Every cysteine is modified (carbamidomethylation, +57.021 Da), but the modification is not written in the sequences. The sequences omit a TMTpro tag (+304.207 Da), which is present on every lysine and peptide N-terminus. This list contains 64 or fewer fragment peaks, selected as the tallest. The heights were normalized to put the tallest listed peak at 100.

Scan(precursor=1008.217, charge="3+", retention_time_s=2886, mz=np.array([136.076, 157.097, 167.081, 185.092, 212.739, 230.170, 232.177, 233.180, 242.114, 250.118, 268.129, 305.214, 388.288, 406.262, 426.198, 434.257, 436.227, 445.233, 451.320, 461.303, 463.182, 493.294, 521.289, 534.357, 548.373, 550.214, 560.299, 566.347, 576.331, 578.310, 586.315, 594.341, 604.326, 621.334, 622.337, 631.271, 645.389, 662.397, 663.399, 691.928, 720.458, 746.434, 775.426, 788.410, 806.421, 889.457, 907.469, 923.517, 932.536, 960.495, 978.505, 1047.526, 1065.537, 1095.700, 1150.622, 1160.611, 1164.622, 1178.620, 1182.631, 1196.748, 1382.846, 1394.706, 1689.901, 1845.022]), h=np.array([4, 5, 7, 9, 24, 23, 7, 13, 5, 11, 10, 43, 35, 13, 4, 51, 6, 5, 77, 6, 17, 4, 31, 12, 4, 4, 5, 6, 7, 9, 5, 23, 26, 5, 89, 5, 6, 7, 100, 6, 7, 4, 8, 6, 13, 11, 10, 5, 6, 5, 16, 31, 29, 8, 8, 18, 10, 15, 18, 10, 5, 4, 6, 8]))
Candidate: ESTPSTASLPSYDSVTKPDK
Posterior probability: 99%
Modified residues: only the fixed ones
Molecular formula: C114[13C]21H219N25[15N]6O45
Calculated mass: 3021.6328 Da
Bonds covered: 14 of 19
Precursor neutral mass: 3021.629 Da
Residues the ladder does not order: P4-S5, P10-D13, S14-V15
Peaks accounted for: 136.076 = immonium Y, 157.097 = internal PS-CO, 167.081 = internal PS-H2O, 185.092 = internal PS, 305.214 = whole tag, 406.262 = a1, 434.257 = b1, 451.320 = y1, 463.182 = internal PSYD, 493.294 = a2, 521.289 = b2, 534.357 = internal TK, 550.214 = internal PSYDS, 566.347 = y2, 594.341 = a3, 604.326 = b3-H2O, 622.337 = b3, 645.389 = y3-H2O, 663.399 = y3, 691.928 = y7^2, 720.458 = internal SVTK, 746.434 = internal TKPD, 788.410 = b5-H2O, 806.421 = b5, 889.457 = b6-H2O, 907.469 = b6, 960.495 = b7-H2O, 978.505 = b7, 1047.526 = b8-H2O, 1065.537 = b8, 1095.700 = y4, 1150.622 = a9, 1160.611 = b9-H2O, 1178.620 = b9, 1196.748 = y5, 1382.846 = y7, 1845.022 = y11

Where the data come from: The sample was taken from Rattus norvegicus. The enzyme used for digestion was trypsin. Note that the data were acquired on Orbitrap Fusion with HCD fragmentation.